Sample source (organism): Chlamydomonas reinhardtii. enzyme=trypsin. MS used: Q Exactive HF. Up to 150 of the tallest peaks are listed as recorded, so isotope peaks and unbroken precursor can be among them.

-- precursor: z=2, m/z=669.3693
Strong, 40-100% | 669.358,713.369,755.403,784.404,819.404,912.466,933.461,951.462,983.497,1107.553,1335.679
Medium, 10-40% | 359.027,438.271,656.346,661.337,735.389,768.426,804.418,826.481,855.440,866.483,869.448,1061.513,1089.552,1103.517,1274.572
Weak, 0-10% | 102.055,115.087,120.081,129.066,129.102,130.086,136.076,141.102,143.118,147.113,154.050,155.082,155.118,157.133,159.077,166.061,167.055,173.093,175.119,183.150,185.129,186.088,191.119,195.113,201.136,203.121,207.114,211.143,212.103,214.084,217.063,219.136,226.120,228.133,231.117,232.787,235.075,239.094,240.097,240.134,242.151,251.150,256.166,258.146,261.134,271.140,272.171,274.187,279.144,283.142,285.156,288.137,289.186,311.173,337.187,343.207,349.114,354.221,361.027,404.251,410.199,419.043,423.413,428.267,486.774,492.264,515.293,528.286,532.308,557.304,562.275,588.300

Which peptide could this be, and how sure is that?
  ALAVAGAAGGAGGAAPR (prob. 99%)

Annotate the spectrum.
983.497 = y13, 912.466 = y12, 784.404 = y10, 713.369 = y9, 855.440 = y11, 656.346 = y8, 256.166 = b3, 528.286 = y6, 175.119 = y1, 185.129 = b2, 272.171 = y2, 240.134 = int(AAP), 271.140 = int(AGAA), 242.151 = int(AVA), 343.207 = y3, 157.133 = a2, 228.133 = int(VAG), 186.088 = int(AGG)

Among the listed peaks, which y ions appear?
y1, y2, y3, y6, y8, y9, y10, y11, y12 and y13.

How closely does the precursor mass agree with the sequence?
Expected m/z 669.3678; deviation +2.2 ppm.